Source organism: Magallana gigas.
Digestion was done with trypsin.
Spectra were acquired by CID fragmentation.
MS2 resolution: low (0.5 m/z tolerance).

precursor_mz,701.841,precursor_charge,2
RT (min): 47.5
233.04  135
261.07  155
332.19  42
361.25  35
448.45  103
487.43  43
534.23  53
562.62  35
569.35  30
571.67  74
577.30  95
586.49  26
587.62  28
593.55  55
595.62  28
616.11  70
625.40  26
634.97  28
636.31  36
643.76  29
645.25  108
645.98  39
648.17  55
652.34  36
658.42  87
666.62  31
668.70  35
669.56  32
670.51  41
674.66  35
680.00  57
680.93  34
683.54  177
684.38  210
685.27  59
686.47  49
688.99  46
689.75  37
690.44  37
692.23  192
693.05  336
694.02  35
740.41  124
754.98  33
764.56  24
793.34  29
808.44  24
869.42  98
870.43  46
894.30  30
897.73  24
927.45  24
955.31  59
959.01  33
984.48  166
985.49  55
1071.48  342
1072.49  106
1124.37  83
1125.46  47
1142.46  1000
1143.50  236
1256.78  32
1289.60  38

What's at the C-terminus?
Lysine [K].

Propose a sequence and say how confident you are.
1. IFASDEYESTLK: 99%

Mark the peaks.
1142.46 [y(10)], 1071.48 [y(9)], 693.05 [p-H2O(2+)], 1143.50 [b(10)], 984.48 [y(8)], 261.07 [b(2)], 233.04 [a(2)], 740.41 [y(6)], 645.25 [b(6)-H2O or y(11)(2+)], 1072.49 [y(9) iso1], 448.45 [y(4)], 869.42 [y(7)], 577.30 [y(5)], 955.31 [b(8)], 985.49 [y(8) iso1], 534.23 [b(5)], 870.43 [y(7) iso1], 332.19 [b(3)], 1289.60 [y(11)], 361.25 [y(3)], 927.45 [a(8)], 808.44 [b(7)-H2O]

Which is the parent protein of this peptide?
NAD(P)H oxidase (H2O2-forming) (A0A8W8I9Z0), residues 974 to 985; number of other genes with the same peptide: 1.

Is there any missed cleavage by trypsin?
Missed cleavages: none.

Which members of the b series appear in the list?
b2, b3, b5, b8 and b10.

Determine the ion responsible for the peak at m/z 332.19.
The signal at m/z 332.19 corresponds to b(3), namely the first 3 residues (IFA), charge 1+.